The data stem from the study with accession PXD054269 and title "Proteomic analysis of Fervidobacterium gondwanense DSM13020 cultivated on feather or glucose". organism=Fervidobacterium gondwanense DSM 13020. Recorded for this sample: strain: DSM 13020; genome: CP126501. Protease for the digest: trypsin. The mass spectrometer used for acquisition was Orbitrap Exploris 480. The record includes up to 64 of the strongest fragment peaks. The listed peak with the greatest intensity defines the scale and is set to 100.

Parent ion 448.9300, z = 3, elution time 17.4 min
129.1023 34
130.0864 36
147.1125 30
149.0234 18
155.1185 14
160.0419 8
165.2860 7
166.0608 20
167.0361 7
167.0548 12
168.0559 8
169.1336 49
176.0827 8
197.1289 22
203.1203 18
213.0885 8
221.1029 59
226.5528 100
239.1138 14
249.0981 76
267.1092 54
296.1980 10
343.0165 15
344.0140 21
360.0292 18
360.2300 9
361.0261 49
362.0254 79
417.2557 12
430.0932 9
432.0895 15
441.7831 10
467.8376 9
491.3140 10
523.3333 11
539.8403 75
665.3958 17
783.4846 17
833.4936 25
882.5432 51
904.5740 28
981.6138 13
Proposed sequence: EHPVVARPVGGVK, near certain
Bonds covered: 6 of 12; Protein match: Trehalose synthase (ADP-glucose) (SAMN02745226_00050, A0A1M7RRU2); Protein positions: 329-341
Peaks accounted for:
129.1023 34 y1-H2O
130.0864 36 y1-NH3
147.1125 30 y1
149.0234 18 n/a
155.1185 14 n/a
160.0419 8 n/a
165.2860 7 n/a
166.0608 20 n/a
167.0361 7 n/a
167.0548 12 n/a
168.0559 8 n/a
169.1336 49 n/a
176.0827 8 n/a
197.1289 22 n/a
203.1203 18 n/a
213.0885 8 n/a
221.1029 59 n/a
226.5528 100 n/a
239.1138 14 a2
249.0981 76 b2-H2O
267.1092 54 b2
296.1980 10 internal PVV
343.0165 15 n/a
344.0140 21 n/a
360.0292 18 n/a
360.2300 9 y4
361.0261 49 n/a
362.0254 79 n/a
417.2557 12 n/a
430.0932 9 n/a
432.0895 15 n/a
441.7831 10 y9(2+)
467.8376 9 n/a
491.3140 10 y10(2+)
523.3333 11 internal PVVAR
539.8403 75 y11(2+)
665.3958 17 n/a
783.4846 17 y8
833.4936 25 n/a
882.5432 51 y9
904.5740 28 n/a
981.6138 13 y10